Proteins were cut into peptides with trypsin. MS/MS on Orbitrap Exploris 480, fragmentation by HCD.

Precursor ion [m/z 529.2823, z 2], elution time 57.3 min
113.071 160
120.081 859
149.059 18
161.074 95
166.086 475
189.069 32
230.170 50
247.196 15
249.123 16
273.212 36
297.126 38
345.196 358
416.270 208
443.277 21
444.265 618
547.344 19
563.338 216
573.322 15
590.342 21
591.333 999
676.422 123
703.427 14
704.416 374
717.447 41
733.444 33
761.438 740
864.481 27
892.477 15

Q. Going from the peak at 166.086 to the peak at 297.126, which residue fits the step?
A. The gap is 131.040, which matches methionine (M), residue mass 131.040.

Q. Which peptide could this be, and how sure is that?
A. {"(tmt)-DVFLGMF": "very high, 99%"}

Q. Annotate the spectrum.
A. {"120.081": "imm. F", "161.074": "GM-CO internal", "166.086": "y1", "189.069": "GM internal", "230.170": "intact tag", "297.126": "y2", "345.196": "b1", "416.270": "a2", "444.265": "b2", "563.338": "a3", "573.322": "b3-H2O", "591.333": "b3", "676.422": "a4", "704.416": "b4", "733.444": "a5", "761.438": "b5", "864.481": "a6", "892.477": "b6"}